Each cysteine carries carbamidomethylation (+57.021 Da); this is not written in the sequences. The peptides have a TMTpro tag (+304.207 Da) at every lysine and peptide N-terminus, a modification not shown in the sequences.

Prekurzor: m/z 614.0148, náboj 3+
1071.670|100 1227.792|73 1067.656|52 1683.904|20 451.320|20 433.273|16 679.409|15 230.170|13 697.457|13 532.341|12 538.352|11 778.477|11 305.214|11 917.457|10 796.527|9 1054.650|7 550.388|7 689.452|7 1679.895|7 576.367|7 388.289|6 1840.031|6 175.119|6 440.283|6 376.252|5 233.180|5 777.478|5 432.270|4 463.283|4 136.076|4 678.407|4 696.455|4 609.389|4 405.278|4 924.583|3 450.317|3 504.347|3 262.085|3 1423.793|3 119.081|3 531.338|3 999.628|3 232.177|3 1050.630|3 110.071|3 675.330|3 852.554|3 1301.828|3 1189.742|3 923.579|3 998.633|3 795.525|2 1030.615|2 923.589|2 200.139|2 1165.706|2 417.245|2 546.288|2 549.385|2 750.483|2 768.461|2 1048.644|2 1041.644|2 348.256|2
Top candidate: AKDLEEELER (0.90)
Molecular formula: C67[13C]14H136N16[15N]4O27; Precursor mass error: -0.5 ppm; Explained intensity: 10%; Bonds covered: 6 of 9; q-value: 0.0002; Source protein: Melanoma inhibitory activity protein 2 (Mia2, A0A8I5ZSK4); Organism: Rattus norvegicus
Annotation:
1071.670|100(?) 1227.792|73(?) 1067.656|52(?) 1683.904|20(?) 451.320|20(?) 433.273|16(?) 679.409|15(?) 230.170|13(?) 697.457|13(?) 532.341|12(?) 538.352|11(?) 778.477|11(?) 305.214|11(intact tag) 917.457|10(y7) 796.527|9(?) 1054.650|7(?) 550.388|7(?) 689.452|7(?) 1679.895|7(?) 576.367|7(?) 388.289|6(?) 1840.031|6(parent) 175.119|6(y1) 440.283|6(?) 376.252|5(b1) 233.180|5(?) 777.478|5(?) 432.270|4(?) 463.283|4(?) 136.076|4(?) 678.407|4(?) 696.455|4(?) 609.389|4(?) 405.278|4(?) 924.583|3(?) 450.317|3(?) 504.347|3(?) 262.085|3(?) 1423.793|3(b7) 119.081|3(?) 531.338|3(?) 999.628|3(?) 232.177|3(?) 1050.630|3(?) 110.071|3(?) 675.330|3(y5) 852.554|3(?) 1301.828|3(?) 1189.742|3(?) 923.579|3(b3) 998.633|3(?) 795.525|2(?) 1030.615|2(?) 923.589|2(?) 200.139|2(?) 1165.706|2(b5) 417.245|2(y3) 546.288|2(y4) 549.385|2(?) 750.483|2(?) 768.461|2(?) 1048.644|2(?) 1041.644|2(?) 348.256|2(a1)

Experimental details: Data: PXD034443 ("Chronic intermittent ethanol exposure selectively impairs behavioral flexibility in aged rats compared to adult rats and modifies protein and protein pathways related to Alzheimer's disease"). Origin (species): Rattus norvegicus. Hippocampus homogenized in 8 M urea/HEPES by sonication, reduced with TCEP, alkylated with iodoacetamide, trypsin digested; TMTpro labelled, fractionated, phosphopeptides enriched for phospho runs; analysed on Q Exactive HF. Recorded for this sample: material: hippocampus; time: young adult (8 weeks old at start); tmt mix: ethanol gavage and water gavage rats; fraction: 16. Protease for the digest: trypsin. Measurements were performed with Q Exactive HF as the instrument.